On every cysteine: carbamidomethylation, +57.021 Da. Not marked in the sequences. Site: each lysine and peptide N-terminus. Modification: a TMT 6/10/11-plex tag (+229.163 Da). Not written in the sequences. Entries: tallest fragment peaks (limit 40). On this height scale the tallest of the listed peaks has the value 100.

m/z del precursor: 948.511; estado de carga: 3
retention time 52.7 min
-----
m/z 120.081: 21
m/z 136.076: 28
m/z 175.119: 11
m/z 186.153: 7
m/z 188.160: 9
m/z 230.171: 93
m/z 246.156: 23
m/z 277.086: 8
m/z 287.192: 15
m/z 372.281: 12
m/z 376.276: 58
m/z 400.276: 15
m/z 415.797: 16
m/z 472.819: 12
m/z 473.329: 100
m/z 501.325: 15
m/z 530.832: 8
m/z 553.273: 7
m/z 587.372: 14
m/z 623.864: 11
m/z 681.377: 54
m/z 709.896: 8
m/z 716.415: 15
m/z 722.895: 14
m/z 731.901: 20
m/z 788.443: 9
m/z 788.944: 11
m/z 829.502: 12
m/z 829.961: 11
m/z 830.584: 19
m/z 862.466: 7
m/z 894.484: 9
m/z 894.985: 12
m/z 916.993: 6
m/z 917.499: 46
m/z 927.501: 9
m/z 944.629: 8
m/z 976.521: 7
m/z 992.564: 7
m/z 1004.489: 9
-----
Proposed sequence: GITW[+15.9949]GEDTLM[+15.9949]EYLENPKK, probability 35%; or other, probability 65%
Fragment ions: 136.076 -> immonium Y | 230.171 -> intact tag | 287.192 -> b1 | 372.281 -> a2 | 376.276 -> y1 | 400.276 -> b2 | 415.797 -> y3++ | 472.819 -> y4++ | 473.329 -> a3 | 501.325 -> b3 | 830.584 -> y3 | 944.629 -> y4 | 1004.489 -> b7

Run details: The biological source of the sample is Mus musculus. Sample details: strain: C57BL/6 background; material: tibialis anterior muscle; health: mixed: healthy and Duchenne muscular dystrophy models; multiplexed genotypes: wild type, mdx, mdx52 (3 mice each); fraction: IEF fraction 49. Enzymatic digestion was performed using trypsin. Fragment spectra were generated by HCD and measured on Q Exactive.